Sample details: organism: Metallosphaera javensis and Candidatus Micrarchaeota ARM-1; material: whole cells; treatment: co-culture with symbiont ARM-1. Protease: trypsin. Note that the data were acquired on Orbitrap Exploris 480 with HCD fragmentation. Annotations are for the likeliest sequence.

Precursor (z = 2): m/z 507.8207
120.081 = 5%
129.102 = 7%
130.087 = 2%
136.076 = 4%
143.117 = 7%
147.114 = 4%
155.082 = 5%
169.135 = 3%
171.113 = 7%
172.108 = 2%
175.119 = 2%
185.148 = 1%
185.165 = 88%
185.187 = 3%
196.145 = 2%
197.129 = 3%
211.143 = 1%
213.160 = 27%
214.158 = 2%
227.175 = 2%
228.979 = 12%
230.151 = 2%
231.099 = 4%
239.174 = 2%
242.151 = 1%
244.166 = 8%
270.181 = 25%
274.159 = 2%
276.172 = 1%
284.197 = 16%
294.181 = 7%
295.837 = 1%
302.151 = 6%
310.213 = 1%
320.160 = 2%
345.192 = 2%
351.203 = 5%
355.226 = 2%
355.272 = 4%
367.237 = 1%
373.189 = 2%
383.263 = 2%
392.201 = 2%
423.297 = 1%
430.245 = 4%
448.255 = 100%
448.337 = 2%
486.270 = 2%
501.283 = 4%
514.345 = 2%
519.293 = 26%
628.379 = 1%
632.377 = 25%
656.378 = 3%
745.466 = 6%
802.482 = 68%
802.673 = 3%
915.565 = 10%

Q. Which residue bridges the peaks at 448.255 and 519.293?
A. The gap equals 71.038 and corresponds to alanine (A), which has a residue mass of 71.037.

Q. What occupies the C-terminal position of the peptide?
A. K, that is, lysine.

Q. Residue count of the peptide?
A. Length: 10 residues.

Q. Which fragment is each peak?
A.
120.081,imm(F)
129.102,y1-H2O
130.087,y1-NH3
143.117,int LG-CO
147.114,y1
155.082,int PG
171.113,int LG
185.165,a2
213.160,b2
227.175,int LL
270.181,b3
276.172,y2-H2O
284.197,int LGL
294.181,y2
302.151,int PGF
351.203,y3
355.272,a4
373.189,int APGF
383.263,b4
430.245,y4-H2O
448.255,y4
519.293,y5
632.377,y6
745.466,y7
802.482,y8
915.565,y9

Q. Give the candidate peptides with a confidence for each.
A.
  VLGLLAPGFK: 99%

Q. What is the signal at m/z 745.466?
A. The m/z 745.466 peak is y7, meaning the last 7 residues (LLAPGFK), charge 1+.